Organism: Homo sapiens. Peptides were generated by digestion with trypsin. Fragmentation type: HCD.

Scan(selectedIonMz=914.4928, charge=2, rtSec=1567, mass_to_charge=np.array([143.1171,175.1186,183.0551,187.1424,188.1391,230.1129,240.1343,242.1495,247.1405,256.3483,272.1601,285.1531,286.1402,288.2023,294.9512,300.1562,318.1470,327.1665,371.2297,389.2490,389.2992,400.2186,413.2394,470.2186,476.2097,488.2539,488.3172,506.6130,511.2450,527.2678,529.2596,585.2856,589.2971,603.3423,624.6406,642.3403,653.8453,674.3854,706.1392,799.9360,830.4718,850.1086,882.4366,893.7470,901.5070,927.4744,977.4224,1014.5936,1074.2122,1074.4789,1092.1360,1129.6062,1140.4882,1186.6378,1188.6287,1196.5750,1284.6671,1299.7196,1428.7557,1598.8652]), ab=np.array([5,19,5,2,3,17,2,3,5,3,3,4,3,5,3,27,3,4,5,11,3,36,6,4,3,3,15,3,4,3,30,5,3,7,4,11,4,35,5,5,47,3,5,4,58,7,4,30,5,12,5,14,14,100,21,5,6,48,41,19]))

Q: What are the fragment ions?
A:
y1	175.12
y2	288.20
y3	389.25
y4	488.32
y5	603.34
y6	674.39
y8	830.47
y9	901.51
y10	1014.59
y11	1129.61
y12	1186.64
y13	1299.72
y14	1428.76
y15	1598.87
y15(2+)	799.94
b2	230.11
b3	400.22
b4	529.26
b5	642.34
b8	927.47
b4-H2O	511.25
internal IAG	242.15
internal K[Acetyl]E-CO	272.16
internal IGD	286.14
internal K[Acetyl]E	300.16
internal K[Acetyl]EI	413.24
imm(K(ac))	143.12

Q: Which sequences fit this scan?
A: TQK[Acetyl]EIGDIAGVADVTIR (95%)

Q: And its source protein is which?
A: Transcription initiation factor IIB (GTF2B, Q00403), residues 270 to 286.

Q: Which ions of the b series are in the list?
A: b2, b3, b4, b5 and b8.

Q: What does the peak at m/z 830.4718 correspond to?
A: m/z 830.4718 = y8; the last 8 residues (GVADVTIR), charge 1+.

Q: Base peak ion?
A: That's y12 at m/z 1186.6378, in other words the last 12 residues (GDIAGVADVTIR), charge 1+.